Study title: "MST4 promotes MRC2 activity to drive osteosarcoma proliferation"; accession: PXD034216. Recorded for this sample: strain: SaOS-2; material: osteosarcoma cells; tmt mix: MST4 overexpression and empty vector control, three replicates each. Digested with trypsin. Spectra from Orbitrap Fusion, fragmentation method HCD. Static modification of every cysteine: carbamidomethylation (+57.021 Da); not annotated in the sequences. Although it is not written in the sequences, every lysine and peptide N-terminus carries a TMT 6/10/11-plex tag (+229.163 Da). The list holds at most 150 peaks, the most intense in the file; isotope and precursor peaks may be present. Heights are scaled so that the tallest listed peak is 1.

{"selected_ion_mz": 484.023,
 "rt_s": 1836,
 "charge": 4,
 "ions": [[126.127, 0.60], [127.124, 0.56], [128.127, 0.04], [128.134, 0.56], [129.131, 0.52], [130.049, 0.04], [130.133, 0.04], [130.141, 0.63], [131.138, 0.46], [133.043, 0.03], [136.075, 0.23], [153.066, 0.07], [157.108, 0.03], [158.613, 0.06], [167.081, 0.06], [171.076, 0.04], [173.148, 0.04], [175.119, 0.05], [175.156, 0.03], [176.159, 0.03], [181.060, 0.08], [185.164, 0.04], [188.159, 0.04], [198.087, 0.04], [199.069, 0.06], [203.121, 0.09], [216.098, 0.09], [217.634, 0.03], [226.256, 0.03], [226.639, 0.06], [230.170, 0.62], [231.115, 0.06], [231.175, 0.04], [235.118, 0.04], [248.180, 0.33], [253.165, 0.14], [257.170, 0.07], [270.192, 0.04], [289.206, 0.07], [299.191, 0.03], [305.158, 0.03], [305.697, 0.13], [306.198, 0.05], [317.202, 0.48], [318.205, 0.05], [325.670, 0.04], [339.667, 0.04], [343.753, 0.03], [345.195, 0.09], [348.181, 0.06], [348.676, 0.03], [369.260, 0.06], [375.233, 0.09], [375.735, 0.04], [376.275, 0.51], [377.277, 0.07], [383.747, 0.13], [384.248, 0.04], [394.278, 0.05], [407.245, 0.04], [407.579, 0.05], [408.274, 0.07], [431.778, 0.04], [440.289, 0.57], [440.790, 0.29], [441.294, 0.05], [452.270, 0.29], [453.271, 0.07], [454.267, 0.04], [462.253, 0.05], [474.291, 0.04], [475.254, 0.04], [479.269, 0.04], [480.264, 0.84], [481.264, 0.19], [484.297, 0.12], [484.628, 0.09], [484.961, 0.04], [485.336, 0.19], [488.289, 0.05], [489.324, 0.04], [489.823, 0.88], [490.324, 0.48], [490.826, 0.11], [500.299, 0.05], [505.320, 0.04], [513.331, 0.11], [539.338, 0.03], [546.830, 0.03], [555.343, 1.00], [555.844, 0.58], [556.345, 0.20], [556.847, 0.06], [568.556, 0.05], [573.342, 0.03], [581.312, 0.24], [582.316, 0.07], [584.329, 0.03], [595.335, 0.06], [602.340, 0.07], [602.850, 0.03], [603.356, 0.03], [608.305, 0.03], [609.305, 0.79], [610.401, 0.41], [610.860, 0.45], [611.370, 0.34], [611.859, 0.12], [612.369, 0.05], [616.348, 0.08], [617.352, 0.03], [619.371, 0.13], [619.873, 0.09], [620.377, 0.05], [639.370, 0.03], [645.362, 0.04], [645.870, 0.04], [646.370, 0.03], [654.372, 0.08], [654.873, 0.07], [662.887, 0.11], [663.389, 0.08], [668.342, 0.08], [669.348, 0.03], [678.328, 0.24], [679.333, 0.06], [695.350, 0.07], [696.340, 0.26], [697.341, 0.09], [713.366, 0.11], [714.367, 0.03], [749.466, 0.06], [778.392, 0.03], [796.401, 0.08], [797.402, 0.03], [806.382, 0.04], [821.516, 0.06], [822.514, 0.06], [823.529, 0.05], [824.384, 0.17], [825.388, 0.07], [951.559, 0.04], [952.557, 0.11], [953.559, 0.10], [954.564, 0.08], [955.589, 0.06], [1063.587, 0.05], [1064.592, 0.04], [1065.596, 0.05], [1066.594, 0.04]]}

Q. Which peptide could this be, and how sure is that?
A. SYESQMVIRPHK
Match confidence: 0.99
Runners-up: none found

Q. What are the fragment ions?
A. 376.275 y1, 513.331 y2, 257.170 y2++, 305.697 y3++, 383.747 y4++, 440.289 y5++, 489.823 y6++, 555.343 y7++, 619.371 y8++, 662.887 y9++, 317.202 b1, 480.264 b2, 609.305 b3, 696.340 b4, 749.466 y4-NH3, 375.233 y4-NH3++, 431.778 y5-NH3++, 546.830 y7-NH3++, 610.860 y8-NH3++, 654.372 y9-NH3++, 462.253 b2-H2O, 678.328 b4-H2O, 806.382 b5-H2O, 289.206 a1, 452.270 a2, 581.312 a3, 668.342 a4, 198.087 internal-SQ-H2O, 203.121 internal-MV-CO, 216.098 internal-SQ, 231.115 internal-MV, 235.118 internal-PH, 270.192 internal-IR, 369.260 internal-VIR, 500.299 internal-MVIR, 136.075 imm Y, 230.170 intact tag, 126.127 reporter ion, 127.124 reporter ion, 128.127 reporter ion, 128.134 reporter ion, 129.131 reporter ion, 130.133 reporter ion, 130.141 reporter ion, 131.138 reporter ion, 231.175 intact tag 13C, 306.198 y3++ 13C, 318.205 b1 13C, 375.735 y4-NH3++ 13C, 377.277 y1 13C, 384.248 y4++ 13C, 440.790 y5++ 13C, 441.294 y5++ 13C2, 453.271 a2 13C, 481.264 b2 13C, 490.324 y6++ 13C, 490.826 y6++ 13C2, 555.844 y7++ 13C, 556.345 y7++ 13C2, 556.847 y7++ 13C3, 582.316 a3 13C, 619.873 y8++ 13C, 620.377 y8++ 13C2, 654.873 y9-NH3++ 13C, 663.389 y9++ 13C, 669.348 a4 13C, 679.333 b4-H2O 13C, 697.341 b4 13C